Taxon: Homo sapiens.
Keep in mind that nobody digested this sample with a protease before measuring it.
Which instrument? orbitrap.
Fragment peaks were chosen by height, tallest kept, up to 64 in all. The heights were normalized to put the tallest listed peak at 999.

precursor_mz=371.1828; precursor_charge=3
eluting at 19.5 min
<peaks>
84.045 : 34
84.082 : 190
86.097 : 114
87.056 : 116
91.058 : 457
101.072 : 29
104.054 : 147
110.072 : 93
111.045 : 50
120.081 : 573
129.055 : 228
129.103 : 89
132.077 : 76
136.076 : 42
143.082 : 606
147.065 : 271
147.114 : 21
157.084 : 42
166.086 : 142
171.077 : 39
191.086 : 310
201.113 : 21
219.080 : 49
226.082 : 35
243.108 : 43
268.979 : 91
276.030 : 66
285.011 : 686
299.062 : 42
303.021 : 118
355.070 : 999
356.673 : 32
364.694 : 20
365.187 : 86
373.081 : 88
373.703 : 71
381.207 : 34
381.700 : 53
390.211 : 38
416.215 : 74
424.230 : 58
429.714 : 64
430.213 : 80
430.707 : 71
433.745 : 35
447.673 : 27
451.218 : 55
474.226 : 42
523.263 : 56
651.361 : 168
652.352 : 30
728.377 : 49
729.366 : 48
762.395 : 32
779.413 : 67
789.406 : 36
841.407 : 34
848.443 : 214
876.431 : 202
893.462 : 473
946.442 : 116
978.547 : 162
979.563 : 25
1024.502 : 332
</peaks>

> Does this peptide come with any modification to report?
Negative.

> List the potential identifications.
SMNQKRSNF
Certainty: 0.99

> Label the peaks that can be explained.
Imm-Q-NH3: 84.05
Imm-K-NH3: 84.08
Imm-N: 87.06
Imm-Q: 101.07
Imm-M: 104.05
Imm-F: 120.08
y1+: 166.09
a2+: 191.09
b2+: 219.08
y6-H2O++: 381.21
y6-NH3++: 381.70
y6++: 390.21
y4+: 523.26
y5+: 651.36
y6-NH3+: 762.40
y6+: 779.41
y7-NH3+: 876.43
y7+: 893.46
y8+: 1024.50

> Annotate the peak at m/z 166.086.
The ion y1+ gives the peak at m/z 166.086; it corresponds to the last residue (F), charge 1+.

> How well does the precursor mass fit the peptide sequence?
The error is +2.3 ppm, given a calculated m/z of 371.1820.